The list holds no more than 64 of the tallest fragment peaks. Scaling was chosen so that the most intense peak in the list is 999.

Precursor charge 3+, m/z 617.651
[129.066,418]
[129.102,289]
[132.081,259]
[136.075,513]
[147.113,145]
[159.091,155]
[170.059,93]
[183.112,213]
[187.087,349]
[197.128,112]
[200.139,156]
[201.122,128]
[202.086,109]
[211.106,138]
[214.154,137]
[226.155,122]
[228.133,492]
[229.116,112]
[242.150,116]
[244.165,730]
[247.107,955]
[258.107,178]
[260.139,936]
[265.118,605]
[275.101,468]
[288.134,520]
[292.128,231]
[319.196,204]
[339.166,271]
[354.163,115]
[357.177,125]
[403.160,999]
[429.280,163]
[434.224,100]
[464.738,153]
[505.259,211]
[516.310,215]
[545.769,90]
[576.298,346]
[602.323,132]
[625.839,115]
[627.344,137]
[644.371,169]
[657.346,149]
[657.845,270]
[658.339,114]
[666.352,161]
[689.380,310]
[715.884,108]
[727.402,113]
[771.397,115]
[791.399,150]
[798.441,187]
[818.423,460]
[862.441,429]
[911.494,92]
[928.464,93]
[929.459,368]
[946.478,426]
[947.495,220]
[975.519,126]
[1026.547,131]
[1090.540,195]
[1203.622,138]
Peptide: EYQVQLDIAM[+15.9949]QSGKPK (99%)
Mods: oxidation on M10; Molecular formula: C80H131N21O27S; Calculated monoisotopic mass: 1849.9244 Da; Bond coverage: 12 of 15; Order taken from the database: E1-Q3, G13-K14
Peaks accounted for:
y1	147.113
y2	244.165
y4	429.280
y5	516.310
y6	644.371
y7	791.399
y8	862.441
y9	975.519
y10	1090.540
y10^2	545.769
y11	1203.622
y11^2	602.323
y12^2	666.352
y13^2	715.884
y1-18	129.102
y2-18	226.155
y6-17	627.344
y7-64	727.402
y8-64	798.441
y10-64	1026.547
y12-18^2	657.346
y12-17^2	657.845
y14-17^2	771.397
b2-18	275.101
b3-18	403.160
a2	265.118
int(QLD)	357.177
immonium Y	136.075

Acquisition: The digesting enzyme was trypsin. How were the spectra acquired? On Q Exactive, using HCD.